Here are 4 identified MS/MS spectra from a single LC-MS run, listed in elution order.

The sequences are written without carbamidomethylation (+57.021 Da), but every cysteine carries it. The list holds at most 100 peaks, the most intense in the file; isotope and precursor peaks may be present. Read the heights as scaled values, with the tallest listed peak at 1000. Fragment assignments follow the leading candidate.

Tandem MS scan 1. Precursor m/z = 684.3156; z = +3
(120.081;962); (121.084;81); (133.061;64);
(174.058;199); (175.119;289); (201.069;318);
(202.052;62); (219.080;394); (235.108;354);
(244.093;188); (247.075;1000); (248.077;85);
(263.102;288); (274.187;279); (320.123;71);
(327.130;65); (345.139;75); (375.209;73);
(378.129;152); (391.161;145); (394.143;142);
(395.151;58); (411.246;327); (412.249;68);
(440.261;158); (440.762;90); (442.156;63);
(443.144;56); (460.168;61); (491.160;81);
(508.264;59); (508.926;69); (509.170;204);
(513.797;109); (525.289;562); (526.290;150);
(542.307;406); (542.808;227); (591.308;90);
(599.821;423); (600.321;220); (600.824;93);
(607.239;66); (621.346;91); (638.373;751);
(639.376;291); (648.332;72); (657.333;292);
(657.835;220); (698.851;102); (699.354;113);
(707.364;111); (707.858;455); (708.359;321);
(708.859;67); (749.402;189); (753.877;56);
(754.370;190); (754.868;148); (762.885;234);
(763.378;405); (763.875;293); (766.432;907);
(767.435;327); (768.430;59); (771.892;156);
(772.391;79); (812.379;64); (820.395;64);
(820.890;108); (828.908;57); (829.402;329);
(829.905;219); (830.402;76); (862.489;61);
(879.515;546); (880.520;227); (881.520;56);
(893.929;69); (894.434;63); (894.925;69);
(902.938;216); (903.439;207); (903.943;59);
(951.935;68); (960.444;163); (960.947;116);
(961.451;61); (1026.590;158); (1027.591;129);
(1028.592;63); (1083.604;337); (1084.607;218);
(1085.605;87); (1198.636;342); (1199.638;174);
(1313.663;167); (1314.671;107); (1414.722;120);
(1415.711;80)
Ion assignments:
ion	m/z
y1	175.119
y2	274.187
y3	411.246
y4	525.289
y5	638.373
y6	766.432
y7	879.515
y7++	440.261
y8	1026.590
y8++	513.797
y9	1083.604
y9++	542.307
y10	1198.636
y10++	599.821
y11	1313.663
y11++	657.333
y12++	707.858
y13++	771.892
y14++	829.402
y15++	902.938
y16++	960.444
b2	247.075
b3	394.143
b4	509.170
y4-NH3	508.264
y5-NH3	621.346
y6-NH3	749.402
y6-NH3++	375.209
y7-NH3	862.489
y10-NH3++	591.308
y11-H2O++	648.332
y12-H2O++	698.851
y13-H2O++	762.885
y13-NH3++	763.378
y14-H2O++	820.395
y14-NH3++	820.890
y15-H2O++	893.929
y16-NH3++	951.935
b4-H2O	491.160
a2	219.080
internal DF-CO	235.108
internal DQ	244.093
internal DF	263.102
internal N(+0.98)GF	320.123
internal DQT-H2O	327.130
internal DQT	345.139
internal DFD	378.129
internal FDQ	391.161
internal DQTD	460.168
imm F	120.081
imm F isotope	121.084
b2 isotope	248.077
y3 isotope	412.249
y7++ isotope	440.762
y4 isotope	526.290
y9++ isotope	542.808
y10++ isotope	600.321
y10++ 2nd isotope	600.824
y5 isotope	639.376
y11++ isotope	657.835
y12-H2O++ isotope	699.354
y12++ isotope	708.359
y12++ 2nd isotope	708.859
y13-NH3++ isotope	763.875
y6 isotope	767.435
y13++ isotope	772.391
y14++ isotope	829.905
y14++ 2nd isotope	830.402
y7 isotope	880.520
y7 2nd isotope	881.520
y15-H2O++ isotope	894.434
y15++ isotope	903.439
y15++ 2nd isotope	903.943
y16++ isotope	960.947
y16++ 2nd isotope	961.451
y8 isotope	1027.591
y8 2nd isotope	1028.592
y9 isotope	1084.607
y9 2nd isotope	1085.605
y10 isotope	1199.638
y11 isotope	1314.671
Rank 1: MDFDQTDN(+0.98)GFLQLNHVR
Reliability: 99%
Runners-up: none
Backbone bonds with an ion: 16 of 16
Order not fixed by the main ion series: none

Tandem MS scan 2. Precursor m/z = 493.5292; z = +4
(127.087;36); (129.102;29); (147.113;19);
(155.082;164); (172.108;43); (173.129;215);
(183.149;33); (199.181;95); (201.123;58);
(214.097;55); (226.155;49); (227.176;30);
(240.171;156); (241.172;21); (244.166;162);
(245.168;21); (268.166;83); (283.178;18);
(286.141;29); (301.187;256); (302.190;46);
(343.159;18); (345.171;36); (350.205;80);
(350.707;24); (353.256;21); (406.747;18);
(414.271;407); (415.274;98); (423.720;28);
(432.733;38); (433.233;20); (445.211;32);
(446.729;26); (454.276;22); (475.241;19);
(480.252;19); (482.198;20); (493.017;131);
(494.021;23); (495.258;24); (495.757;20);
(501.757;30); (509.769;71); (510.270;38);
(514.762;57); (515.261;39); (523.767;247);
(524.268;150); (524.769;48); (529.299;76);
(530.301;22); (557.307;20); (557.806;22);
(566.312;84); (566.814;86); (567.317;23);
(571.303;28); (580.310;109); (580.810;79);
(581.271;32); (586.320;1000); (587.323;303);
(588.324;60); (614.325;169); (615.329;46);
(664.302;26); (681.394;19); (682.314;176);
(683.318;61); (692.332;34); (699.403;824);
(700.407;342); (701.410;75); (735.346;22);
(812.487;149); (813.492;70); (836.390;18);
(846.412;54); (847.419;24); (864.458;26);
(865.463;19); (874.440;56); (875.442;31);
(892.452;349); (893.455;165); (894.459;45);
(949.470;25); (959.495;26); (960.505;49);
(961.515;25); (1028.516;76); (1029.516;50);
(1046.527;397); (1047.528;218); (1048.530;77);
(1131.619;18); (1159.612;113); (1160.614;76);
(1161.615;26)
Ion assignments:
ion	m/z
y1	147.113
y2	244.166
y3	301.187
y4	414.271
y5	529.299
y6	586.320
y7	699.403
y7++	350.205
y8	812.487
y8++	406.747
b2	201.123
b5	581.271
b6	682.314
b8	892.452
b8++	446.729
b9++	495.258
b10	1046.527
b10++	523.767
b11	1159.612
b11++	580.310
y1-H2O	129.102
y2-H2O	226.155
y3-H2O	283.178
y7-H2O	681.394
b6-H2O	664.302
b8-H2O	874.440
b10-H2O	1028.516
b10-H2O++	514.762
b11-H2O++	571.303
a2	173.129
a8	864.458
a11	1131.619
internal PG-CO	127.087
internal PG	155.082
internal II-CO	199.181
internal II	227.176
internal LPG	268.166
internal IGD	286.141
internal GDIG	343.159
internal QDHT	482.198
y2 isotope	245.168
y3 isotope	302.190
y7++ isotope	350.707
y4 isotope	415.274
b9++ isotope	495.757
b10-H2O++ isotope	515.261
b10++ isotope	524.268
b10++ 2nd isotope	524.769
y5 isotope	530.301
b11++ isotope	580.810
y6 isotope	587.323
y6 2nd isotope	588.324
b6 isotope	683.318
y7 isotope	700.407
y7 2nd isotope	701.410
y8 isotope	813.492
a8 isotope	865.463
b8-H2O isotope	875.442
b8 isotope	893.455
b8 2nd isotope	894.459
b10-H2O isotope	1029.516
b10 isotope	1047.528
b10 2nd isotope	1048.530
b11 isotope	1160.614
b11 2nd isotope	1161.615
Rank 1: SLQDHTPLPGIIIGDIGPK
Reliability: 99%
Runners-up: none
Backbone bonds with an ion: 14 of 18
Order not fixed by the main ion series: S1-L2, Q3-H5, P7-L8

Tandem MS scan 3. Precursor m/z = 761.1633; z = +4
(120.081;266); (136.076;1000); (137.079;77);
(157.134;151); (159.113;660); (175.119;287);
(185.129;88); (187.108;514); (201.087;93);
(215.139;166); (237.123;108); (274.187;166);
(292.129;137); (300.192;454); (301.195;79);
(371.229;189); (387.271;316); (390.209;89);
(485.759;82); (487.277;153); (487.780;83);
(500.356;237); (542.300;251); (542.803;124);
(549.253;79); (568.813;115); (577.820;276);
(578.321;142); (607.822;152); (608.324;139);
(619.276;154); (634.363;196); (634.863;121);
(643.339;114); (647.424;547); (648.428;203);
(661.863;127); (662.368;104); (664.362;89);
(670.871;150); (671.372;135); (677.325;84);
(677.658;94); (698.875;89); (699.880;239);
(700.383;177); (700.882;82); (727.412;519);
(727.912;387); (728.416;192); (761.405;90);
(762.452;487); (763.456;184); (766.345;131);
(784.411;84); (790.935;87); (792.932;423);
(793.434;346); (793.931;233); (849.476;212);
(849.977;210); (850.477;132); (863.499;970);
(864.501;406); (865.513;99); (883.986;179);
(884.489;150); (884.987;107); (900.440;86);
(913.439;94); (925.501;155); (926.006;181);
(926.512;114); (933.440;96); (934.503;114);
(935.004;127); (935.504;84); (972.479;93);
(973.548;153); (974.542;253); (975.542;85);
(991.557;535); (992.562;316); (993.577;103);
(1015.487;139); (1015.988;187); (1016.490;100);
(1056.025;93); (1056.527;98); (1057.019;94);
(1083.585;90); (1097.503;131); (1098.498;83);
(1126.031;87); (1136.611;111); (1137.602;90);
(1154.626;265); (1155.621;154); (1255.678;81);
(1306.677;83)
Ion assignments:
ion	m/z
y1	175.119
y2	274.187
y3	387.271
y4	500.356
y5	647.424
y7	863.499
y8	991.557
y9	1154.626
y9++	577.820
y10	1255.678
b2	187.108
b3	300.192
b4	371.229
y8-H2O	973.548
y8-H2O++	487.277
y9-H2O	1136.611
y9-H2O++	568.813
a2	159.113
internal IA-CO	157.134
internal IA	185.129
internal YQ	292.129
imm F	120.081
imm Y	136.076
imm Y isotope	137.079
b3 isotope	301.195
y8-H2O++ isotope	487.780
y9++ isotope	578.321
y5 isotope	648.428
y7 isotope	864.501
y8 isotope	992.562
y9 isotope	1155.621
Rank 1: SVIAPLADQNISVFMLSTYQTDFILVR
Reliability: 90%
Runners-up: none
Backbone bonds with an ion: 12 of 26
Order not fixed by the main ion series: S1-V2, P5-S17, T21-D22

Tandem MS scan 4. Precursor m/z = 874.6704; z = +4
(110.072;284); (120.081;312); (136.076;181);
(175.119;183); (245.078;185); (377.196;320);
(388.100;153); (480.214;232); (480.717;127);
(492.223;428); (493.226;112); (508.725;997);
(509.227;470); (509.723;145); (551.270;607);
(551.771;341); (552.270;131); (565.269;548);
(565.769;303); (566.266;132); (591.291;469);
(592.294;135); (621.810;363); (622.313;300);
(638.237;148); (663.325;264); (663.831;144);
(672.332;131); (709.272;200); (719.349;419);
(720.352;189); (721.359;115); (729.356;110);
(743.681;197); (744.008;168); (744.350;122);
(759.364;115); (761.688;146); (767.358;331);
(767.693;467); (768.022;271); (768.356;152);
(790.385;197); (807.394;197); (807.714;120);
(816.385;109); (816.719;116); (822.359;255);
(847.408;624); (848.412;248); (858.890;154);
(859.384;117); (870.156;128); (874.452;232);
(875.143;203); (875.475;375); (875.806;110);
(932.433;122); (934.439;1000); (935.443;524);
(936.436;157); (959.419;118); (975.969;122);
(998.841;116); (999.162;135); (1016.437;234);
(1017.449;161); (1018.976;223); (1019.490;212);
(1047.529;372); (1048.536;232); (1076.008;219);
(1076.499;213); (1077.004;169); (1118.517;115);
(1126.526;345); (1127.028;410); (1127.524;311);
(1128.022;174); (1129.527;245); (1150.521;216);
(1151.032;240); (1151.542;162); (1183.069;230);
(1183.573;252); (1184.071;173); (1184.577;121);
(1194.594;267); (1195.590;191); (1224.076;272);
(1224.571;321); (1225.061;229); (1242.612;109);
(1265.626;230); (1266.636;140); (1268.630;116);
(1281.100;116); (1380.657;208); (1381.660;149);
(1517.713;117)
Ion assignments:
ion	m/z
y1	175.119
y3	377.196
y4	492.223
y5	591.291
y6	719.349
y7	790.385
y8	847.408
y9	934.439
y10	1047.529
y11	1194.594
y12	1265.626
y13	1380.657
y14	1517.713
y14++	759.364
y19++	1018.976
y20++	1076.008
y21++	1126.526
y22++	1183.069
y15-NH3++	807.394
imm H	110.072
imm F	120.081
y4 isotope	493.226
y5 isotope	592.294
y6 isotope	720.352
y6 2nd isotope	721.359
y8 isotope	848.412
y9 isotope	935.443
y10 isotope	1048.536
y21++ isotope	1127.028
y21++ 2nd isotope	1127.524
y21++ 3rd isotope	1128.022
y22++ isotope	1183.573
y22++ 2nd isotope	1184.071
y22++ 3rd isotope	1184.577
y11 isotope	1195.590
y12 isotope	1266.636
y13 isotope	1381.660
Rank 1: LCDLHAIHGILTNSGDFLHDAFLSGAQVDMAR selected as M+1
Reliability: 90%
Runners-up: none
Backbone bonds with an ion: 17 of 31
Order not fixed by the main ion series: L1-I10, S14-L18, M30-A31

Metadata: In terms of species, the sample is from Homo sapiens. For digestion, trypsin was used. Fragmented by HCD.